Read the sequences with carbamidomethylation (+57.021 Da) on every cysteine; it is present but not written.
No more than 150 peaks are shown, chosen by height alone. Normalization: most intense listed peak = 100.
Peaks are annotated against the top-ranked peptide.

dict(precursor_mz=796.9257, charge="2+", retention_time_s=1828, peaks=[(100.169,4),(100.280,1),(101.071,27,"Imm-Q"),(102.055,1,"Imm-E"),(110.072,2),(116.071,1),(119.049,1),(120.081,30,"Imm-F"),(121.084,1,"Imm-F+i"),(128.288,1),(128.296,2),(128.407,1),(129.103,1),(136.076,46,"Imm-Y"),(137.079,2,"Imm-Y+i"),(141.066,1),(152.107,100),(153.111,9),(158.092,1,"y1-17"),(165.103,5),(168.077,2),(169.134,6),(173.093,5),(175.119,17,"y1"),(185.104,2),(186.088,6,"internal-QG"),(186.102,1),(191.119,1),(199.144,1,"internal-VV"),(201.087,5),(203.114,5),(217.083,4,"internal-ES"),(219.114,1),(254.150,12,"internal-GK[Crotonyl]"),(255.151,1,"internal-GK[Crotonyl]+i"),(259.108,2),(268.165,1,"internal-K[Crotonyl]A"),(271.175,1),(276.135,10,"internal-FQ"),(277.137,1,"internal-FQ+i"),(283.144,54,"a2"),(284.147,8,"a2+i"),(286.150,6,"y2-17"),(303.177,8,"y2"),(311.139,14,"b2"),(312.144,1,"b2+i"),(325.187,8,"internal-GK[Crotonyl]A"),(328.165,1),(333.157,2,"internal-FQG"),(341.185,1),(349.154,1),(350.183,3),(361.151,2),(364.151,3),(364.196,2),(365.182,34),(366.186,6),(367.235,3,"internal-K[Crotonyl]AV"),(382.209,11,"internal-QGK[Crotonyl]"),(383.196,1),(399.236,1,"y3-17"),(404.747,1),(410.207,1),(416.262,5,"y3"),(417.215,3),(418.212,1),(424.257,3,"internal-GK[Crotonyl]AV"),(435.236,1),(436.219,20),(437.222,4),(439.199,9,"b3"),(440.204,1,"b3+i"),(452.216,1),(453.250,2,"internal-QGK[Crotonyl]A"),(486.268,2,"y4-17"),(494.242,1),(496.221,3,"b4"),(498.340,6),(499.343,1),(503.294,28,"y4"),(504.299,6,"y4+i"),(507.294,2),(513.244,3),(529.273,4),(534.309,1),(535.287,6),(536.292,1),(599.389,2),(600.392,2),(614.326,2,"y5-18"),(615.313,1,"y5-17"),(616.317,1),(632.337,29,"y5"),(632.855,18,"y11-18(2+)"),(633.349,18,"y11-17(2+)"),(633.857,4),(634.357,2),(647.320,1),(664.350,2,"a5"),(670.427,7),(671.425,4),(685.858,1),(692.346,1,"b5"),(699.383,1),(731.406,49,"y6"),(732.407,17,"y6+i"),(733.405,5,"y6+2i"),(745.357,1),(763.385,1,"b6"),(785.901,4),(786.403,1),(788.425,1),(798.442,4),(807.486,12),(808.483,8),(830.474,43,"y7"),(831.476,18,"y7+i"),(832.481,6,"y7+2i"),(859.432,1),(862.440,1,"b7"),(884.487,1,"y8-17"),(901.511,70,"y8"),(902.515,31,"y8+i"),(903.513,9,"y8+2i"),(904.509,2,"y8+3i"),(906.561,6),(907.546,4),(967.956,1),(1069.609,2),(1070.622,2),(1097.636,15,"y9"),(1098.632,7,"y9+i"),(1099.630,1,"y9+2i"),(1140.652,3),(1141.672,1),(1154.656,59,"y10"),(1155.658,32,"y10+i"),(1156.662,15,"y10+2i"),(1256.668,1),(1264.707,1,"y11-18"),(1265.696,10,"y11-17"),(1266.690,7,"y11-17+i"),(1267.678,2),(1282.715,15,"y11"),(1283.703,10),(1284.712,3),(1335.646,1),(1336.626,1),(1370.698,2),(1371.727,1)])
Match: YFQGK[Crotonyl]AVVESIQR
Probability: 99%
Mods: crotonylation on K5 | Elemental formula: C73H113N19O21 | Monoisotopic mass: 1591.8358 Da | Share of listed intensity explained: 69% | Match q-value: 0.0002 | Protein: Small ribosomal subunit protein uS8 (rpsH, P0A7W9) | Position in protein: 65-77 | Organism: Escherichia coli | Stretches of unproven order: Y1-F2

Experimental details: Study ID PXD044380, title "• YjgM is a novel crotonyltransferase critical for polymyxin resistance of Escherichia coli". Origin (species): Escherichia coli. Protease: trypsin. The instrument in this experiment was Q Exactive; ions were fragmented by HCD.